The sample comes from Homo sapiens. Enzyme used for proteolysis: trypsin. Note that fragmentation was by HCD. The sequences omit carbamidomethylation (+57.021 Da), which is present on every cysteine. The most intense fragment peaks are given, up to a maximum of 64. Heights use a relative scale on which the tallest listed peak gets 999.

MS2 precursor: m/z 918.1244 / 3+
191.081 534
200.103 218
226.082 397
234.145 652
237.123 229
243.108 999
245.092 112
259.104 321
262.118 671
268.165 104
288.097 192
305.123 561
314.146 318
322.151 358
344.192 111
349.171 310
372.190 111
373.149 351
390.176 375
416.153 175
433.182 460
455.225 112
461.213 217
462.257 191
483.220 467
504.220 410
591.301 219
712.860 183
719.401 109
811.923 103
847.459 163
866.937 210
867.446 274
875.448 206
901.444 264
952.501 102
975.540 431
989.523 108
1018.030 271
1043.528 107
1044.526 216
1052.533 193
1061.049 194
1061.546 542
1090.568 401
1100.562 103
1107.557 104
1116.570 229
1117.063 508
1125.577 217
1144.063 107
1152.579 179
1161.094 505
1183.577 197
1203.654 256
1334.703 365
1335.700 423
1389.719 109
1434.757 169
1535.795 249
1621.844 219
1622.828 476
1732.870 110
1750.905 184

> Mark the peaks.
234.145 y2 +SK
349.171 y3 +D
462.257 y4 +L
591.301 y5 +E
719.401 y6 +K
847.459 y7 +Q
975.540 y8 +K
1090.568 y9 +D
1203.654 y10 +L
1334.703 y11 +M
1621.844 y14 +STV
875.448 y15++ +Q
1061.049 y19++
191.081 b1 +(carb)-F
305.123 b2 +N
433.182 b3 +Q
504.220 b4 +A
1732.870 y15-NH3
866.937 y15-NH3++
1052.533 y19-NH3++
1116.570 y20-NH3++
288.097 b2-NH3
416.153 b3-NH3
259.104 internal-SGN
314.146 internal-NQA
372.190 internal-DKQ
867.446 y15-NH3++ M+1
1117.063 y20-NH3++ M+1
1335.700 y11 M+1

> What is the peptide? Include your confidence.
(carb)-FNQAQSGNIQSTVMLDKQKELDSK
Certainty: firm
Other candidates: none close

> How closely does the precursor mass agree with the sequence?
The computed m/z is 918.1239; the error is therefore +0.6 ppm.

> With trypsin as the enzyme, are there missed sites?
2, namely after K17 and K19.